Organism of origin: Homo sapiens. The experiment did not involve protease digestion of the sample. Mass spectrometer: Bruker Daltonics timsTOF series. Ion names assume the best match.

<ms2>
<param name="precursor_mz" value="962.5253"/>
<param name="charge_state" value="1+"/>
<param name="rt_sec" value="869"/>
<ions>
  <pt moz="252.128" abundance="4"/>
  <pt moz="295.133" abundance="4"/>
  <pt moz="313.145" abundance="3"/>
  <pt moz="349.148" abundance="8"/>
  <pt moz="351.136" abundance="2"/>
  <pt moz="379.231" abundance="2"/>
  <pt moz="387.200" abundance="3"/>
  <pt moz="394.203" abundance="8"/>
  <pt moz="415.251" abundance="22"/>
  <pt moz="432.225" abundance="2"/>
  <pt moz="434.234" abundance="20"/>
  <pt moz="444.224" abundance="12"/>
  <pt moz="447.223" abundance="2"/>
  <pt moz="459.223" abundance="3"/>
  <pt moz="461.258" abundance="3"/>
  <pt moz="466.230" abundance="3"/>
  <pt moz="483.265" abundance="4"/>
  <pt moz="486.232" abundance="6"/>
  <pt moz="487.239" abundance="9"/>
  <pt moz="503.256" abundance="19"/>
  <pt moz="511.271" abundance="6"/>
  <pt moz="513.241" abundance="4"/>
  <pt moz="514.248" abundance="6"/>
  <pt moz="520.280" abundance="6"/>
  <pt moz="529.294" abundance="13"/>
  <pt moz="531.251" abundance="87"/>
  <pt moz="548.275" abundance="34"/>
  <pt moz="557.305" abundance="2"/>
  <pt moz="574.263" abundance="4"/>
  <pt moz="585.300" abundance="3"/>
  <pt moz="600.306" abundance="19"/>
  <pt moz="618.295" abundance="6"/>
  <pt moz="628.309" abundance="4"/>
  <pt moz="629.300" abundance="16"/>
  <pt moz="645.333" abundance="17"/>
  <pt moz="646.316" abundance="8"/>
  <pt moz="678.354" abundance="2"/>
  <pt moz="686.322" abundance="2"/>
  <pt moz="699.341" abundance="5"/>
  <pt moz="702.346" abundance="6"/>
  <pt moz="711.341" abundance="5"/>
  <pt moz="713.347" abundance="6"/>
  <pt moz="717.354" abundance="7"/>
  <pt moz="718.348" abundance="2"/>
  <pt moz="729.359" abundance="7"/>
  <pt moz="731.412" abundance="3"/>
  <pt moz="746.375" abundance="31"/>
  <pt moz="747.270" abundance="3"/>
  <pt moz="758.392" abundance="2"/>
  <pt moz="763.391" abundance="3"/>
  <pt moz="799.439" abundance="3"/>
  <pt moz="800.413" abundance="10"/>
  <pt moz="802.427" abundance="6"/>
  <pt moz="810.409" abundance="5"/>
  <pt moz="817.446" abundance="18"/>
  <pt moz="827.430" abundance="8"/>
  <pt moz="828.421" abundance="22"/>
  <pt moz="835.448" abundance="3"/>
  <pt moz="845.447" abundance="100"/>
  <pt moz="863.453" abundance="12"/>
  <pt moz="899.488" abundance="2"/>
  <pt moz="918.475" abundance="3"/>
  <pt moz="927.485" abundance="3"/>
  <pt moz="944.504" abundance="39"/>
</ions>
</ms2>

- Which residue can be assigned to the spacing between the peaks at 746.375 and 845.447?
  The distance between the peaks is 99.072, which fits the residue mass of valine (V), 99.068.

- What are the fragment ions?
  415.251 [y4] | 529.294 [y5 +N] | 763.391 [y7 +YA] | 434.234 [b4] | 548.275 [b5 +N] | 645.333 [b6 +P] | 746.375 [b7 +T] | 845.447 [b8 +V] | 531.251 [b5-NH3] | 628.309 [b6-NH3] | 729.359 [b7-NH3] | 827.430 [b8-H2O] | 828.421 [b8-NH3] | 520.280 [a5] | 817.446 [a8] | 944.504 [prec-H2O] | 295.133 [internal NPT-H2O] | 313.145 [internal NPT] | 349.148 [internal YAN]

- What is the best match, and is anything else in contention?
  KAYANPTVV (confident)

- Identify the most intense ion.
  m/z 845.447, ion b8, the first 8 residues (KAYANPTV), charge 1+.

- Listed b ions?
  b4, b5, b6, b7 and b8.

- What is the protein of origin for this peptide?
  F-box only protein 11 (FBXO11, Q86XK2), residues 485 to 493.

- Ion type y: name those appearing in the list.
  y4, y5 and y7.